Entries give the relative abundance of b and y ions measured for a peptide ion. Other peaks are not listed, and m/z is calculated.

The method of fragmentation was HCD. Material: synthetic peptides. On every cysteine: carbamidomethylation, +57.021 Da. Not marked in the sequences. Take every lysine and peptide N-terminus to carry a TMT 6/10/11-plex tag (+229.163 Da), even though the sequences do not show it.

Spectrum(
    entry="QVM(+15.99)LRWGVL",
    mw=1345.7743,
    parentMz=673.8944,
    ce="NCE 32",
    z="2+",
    msms=[(132.10, 10, "y1"), (231.17, 20, "y2"), (288.19, 4, "y3"), (358.23, 100, "b1"), (437.26, 55, "b5^2"), (457.30, 47, "b2"), (474.27, 10, "y4"), (530.30, 8, "b6^2"), (558.81, 10, "b7^2"), (604.33, 25, "b3"), (608.35, 71, "b8^2"), (630.37, 18, "y5"), (717.42, 14, "b4"), (743.46, 20, "y6"), (890.49, 8, "y7"), (989.56, 20, "y8")]
)

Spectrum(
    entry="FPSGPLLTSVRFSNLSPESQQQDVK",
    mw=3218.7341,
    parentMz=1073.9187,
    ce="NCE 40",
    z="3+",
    msms=[(376.28, 70, "y1"), (377.24, 100, "b1"), (474.29, 4, "b2"), (475.34, 91, "y2"), (561.32, 11, "b3"), (590.37, 25, "y3"), (618.34, 18, "b4"), (644.34, 2, "y9^2"), (692.91, 2, "b11^2"), (715.40, 2, "b5"), (718.43, 17, "y4"), (809.96, 2, "b13^2"), (828.48, 24, "b6"), (846.49, 11, "y5"), (866.98, 5, "b14^2"), (923.52, 3, "b15^2"), (941.57, 12, "b7"), (967.04, 5, "b16^2"), (974.55, 7, "y6"), (1042.61, 7, "b8"), (1061.58, 15, "y7"), (1080.09, 3, "b18^2"), (1089.57, 2, "y17^2"), (1129.65, 6, "b9"), (1140.10, 3, "y18^2"), (1187.63, 3, "b20^2"), (1190.62, 3, "y8"), (1196.64, 4, "y19^2"), (1228.71, 3, "b10"), (1251.66, 2, "b21^2"), (1287.67, 20, "y9"), (1301.71, 3, "y21^2"), (1315.69, 2, "b22^2"), (1330.22, 2, "y22^2"), (1373.21, 5, "b23^2"), (1373.73, 11, "y23^2"), (1374.71, 9, "y10"), (1422.26, 12, "y24^2"), (1422.74, 19, "b24^2"), (1487.79, 2, "y11")]
)

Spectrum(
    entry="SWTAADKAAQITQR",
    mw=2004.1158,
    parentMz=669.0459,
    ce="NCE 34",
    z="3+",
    msms=[(175.12, 32, "y1"), (303.18, 3, "y2"), (317.20, 19, "b1"), (404.23, 5, "y3"), (503.28, 8, "b2"), (517.31, 5, "y4"), (572.85, 100, "y8^2"), (604.33, 10, "b3"), (609.85, 16, "b7^2"), (630.37, 5, "y9^2"), (645.37, 26, "y5"), (665.89, 10, "y10^2"), (675.37, 10, "b4"), (680.88, 24, "b9^2"), (701.40, 11, "y11^2"), (716.40, 7, "y6"), (744.91, 47, "b10^2"), (746.40, 6, "b5"), (751.93, 12, "y12^2"), (787.44, 10, "y7"), (801.46, 17, "b11^2"), (844.97, 13, "y13^2"), (851.98, 8, "b12^2"), (861.43, 28, "b6"), (916.01, 13, "b13^2")]
)

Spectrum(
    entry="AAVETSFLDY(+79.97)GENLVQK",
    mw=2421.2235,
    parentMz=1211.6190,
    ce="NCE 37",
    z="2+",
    msms=[(301.21, 56, "b1"), (372.24, 100, "b2"), (376.28, 74, "y1"), (471.31, 64, "b3"), (504.33, 87, "y2"), (600.36, 72, "b4"), (603.40, 41, "y3"), (701.40, 36, "b5"), (716.49, 19, "y4"), (788.44, 35, "b6"), (830.53, 20, "y5"), (935.50, 27, "b7"), (959.57, 4, "y6"), (1016.59, 16, "y7"), (1048.59, 21, "b8"), (1163.61, 38, "b9"), (1259.62, 14, "y8"), (1374.65, 8, "y9"), (1406.64, 6, "b10"), (1463.67, 2, "b11"), (1487.73, 6, "y10"), (1592.71, 3, "b12"), (1634.80, 3, "y11"), (1706.75, 5, "b13"), (1721.83, 4, "y12"), (1819.84, 3, "b14"), (1822.88, 3, "y13")]
)

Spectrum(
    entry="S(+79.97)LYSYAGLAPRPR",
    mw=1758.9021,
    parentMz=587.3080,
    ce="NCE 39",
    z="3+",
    msms=[(175.12, 64, "y1"), (263.17, 54, "y4^2"), (272.17, 80, "y2"), (298.68, 46, "y5^2"), (355.23, 21, "y6^2"), (383.74, 40, "y7^2"), (397.17, 41, "b1"), (419.26, 40, "y8^2"), (428.27, 5, "y3"), (500.79, 26, "y9^2"), (510.25, 8, "b2"), (525.33, 100, "y4"), (544.30, 36, "y10^2"), (596.36, 52, "y5"), (625.84, 33, "y11^2"), (673.32, 33, "b3"), (682.38, 22, "y12^2"), (709.45, 11, "y6"), (760.35, 10, "b4"), (766.47, 57, "y7"), (837.51, 31, "y8"), (923.41, 6, "b5"), (994.45, 3, "b6"), (1000.57, 11, "y9"), (1051.47, 14, "b7"), (1087.60, 11, "y10"), (1250.66, 4, "y11")]
)

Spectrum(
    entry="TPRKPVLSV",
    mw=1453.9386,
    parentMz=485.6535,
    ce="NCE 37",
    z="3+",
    msms=[(118.09, 18, "y1"), (205.12, 41, "y2"), (292.69, 12, "b3^2"), (331.22, 35, "b1"), (471.32, 100, "b4^2"), (514.32, 6, "y5"), (562.87, 18, "y8^2"), (569.38, 12, "b6^2"), (584.37, 6, "b3")]
)